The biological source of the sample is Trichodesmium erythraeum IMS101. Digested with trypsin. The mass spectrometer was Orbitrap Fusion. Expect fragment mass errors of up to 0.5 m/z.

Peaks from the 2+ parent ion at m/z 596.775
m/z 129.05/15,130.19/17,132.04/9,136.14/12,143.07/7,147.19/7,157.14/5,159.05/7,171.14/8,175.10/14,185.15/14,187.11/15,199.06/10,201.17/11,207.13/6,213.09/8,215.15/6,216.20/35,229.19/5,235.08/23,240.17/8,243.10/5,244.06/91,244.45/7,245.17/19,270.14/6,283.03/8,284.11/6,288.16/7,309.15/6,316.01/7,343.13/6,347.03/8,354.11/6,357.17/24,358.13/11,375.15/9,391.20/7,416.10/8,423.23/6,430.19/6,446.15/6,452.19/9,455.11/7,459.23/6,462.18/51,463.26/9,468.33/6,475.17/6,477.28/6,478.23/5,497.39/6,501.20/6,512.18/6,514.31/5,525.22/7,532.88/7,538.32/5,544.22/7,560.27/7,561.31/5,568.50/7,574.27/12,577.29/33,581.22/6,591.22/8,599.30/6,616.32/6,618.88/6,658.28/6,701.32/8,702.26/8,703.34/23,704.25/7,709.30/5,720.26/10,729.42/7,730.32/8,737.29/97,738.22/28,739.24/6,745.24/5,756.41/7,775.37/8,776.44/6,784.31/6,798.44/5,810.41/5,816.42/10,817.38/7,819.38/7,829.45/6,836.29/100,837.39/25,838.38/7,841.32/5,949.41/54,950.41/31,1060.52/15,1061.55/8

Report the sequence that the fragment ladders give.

At charge 2+, a precursor m/z of 596.775 gives a neutral mass of 1191.535 Da.

y series read C-terminus first; origin at water plus a proton (19.018):
y1 175.10: +156.08 = R
y3 391.20: +216.10 = a gap that fits D + T, or E + S (order open)
y4 462.18: +70.98 = A
y5 577.29: +115.11 = D
y6 737.29: +160.00 = C(+57.02)
y7 836.29: +99.00 = V
y8 949.41: +113.12 = L/I
From the end of the y ladder to the whole peptide (MH+): 243.13 = a gap that fits D + K/Q, or E + N, or G + W, or R + S (order open)

b series | from N-terminus | start H+ (1.007):
b2 244.06: +243.05 = a gap that fits D + K/Q, or E + N, or G + W, or R + S (order open)
b3 357.17: +113.11 = L/I
b5 616.32: +259.15 = a gap that fits C(+57.02) + V, or K/Q + M (order open)

Together the steps give <gap 243.05>LVC[+57.0215]DA<gap 216.10>R, with each open stretch written as its mass. I and L are not distinguished.

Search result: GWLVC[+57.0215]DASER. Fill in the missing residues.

Gap 243.05 -> GW (243.101)
Gap 216.10 -> SE (216.075)
Its calculated mass is 1191.534 Da, and the precursor gives 1191.535.

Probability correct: 99%
Explained peaks: 157.14 (y1-18), 159.05 (imm(W)), 175.10 (y1), 216.20 (a2), 244.06 (b2), 357.17 (b3), 391.20 (y3), 462.18 (y4), 463.26 (y4 iso1), 577.29 (y5), 616.32 (b5), 703.34 (a6), 720.26 (y6-17), 737.29 (y6), 738.22 (y6 iso1), 784.31 (b7-18), 819.38 (y7-17), 836.29 (y7), 837.39 (y7 iso1), 949.41 (y8), 950.41 (y8 iso1)